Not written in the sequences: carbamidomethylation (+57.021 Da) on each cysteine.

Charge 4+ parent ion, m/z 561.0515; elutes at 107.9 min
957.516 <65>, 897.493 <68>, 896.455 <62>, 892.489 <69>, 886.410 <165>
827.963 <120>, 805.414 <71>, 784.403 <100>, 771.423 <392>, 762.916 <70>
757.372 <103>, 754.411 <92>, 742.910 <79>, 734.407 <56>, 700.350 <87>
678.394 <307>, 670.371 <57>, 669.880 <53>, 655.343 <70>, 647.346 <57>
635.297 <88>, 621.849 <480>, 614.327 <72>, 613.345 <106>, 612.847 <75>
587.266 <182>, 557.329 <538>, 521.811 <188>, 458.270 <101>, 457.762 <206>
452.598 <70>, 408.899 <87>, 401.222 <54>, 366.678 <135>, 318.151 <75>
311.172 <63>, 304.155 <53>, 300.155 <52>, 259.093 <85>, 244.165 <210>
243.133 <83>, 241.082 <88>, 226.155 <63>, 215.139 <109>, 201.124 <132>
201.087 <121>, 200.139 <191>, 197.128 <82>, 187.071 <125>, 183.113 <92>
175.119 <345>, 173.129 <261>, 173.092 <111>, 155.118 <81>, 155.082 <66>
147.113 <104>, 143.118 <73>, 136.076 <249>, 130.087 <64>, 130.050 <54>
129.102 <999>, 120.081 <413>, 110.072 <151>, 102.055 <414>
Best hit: KAEEELGELEAKLNENLRR, 99%
Modifications: none | Molecular formula: C94H161N29O34 | Protein match: Structural maintenance of chromosomes protein 3 (SMC3, Q9UQE7) | Location: 684-702 | Measured neutral mass: 2240.177 Da | Residues whose order the peaks leave open: K1-A2, N14-R18
Fragment assignments: immonium E 102.055; AE-CO internal 173.092; y(1)+ 175.119; b(2)-NH3+ 183.113; GE internal 187.071; b(2)+ 200.139; AE internal 201.087; EL-CO internal 215.139; EE-H2O internal 241.082; EL internal 243.133; EE internal 259.093; ELG internal 300.155; b(3)-H2O+ 311.172; y(6)++ 401.222; y(11)+++ 452.598; y(7)++ 457.762; y(8)++ 521.811; y(9)++ 557.329; b(5)+ 587.266; y(10)-H2O++ 612.847; y(10)-H2O++ iso1 613.345; y(10)++ 621.849; b(12)-H2O++ 655.343; y(11)-NH3++ 669.880; y(5)-NH3+ 670.371; y(11)++ 678.394; b(6)+ 700.350; y(12)-NH3++ 734.407; y(12)++ 742.910; b(7)+ 757.372; y(13)-NH3++ 762.916; y(13)++ 771.423; y(6)-NH3+ 784.403; y(14)++ 827.963; b(8)+ 886.410; y(15)++ 892.489; y(7)-NH3+ 897.493

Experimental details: Source species: Homo sapiens. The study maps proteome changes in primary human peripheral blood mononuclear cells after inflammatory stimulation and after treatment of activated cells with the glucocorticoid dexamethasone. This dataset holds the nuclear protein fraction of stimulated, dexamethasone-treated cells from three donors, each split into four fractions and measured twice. Experimental condition: material: peripheral blood mononuclear cells; treatment: inflammatory stimulation plus dexamethasone; extract: nuclear proteins; method: Q Exactive LC-MS/MS. Protease used: trypsin. The fragmentation method was HCD.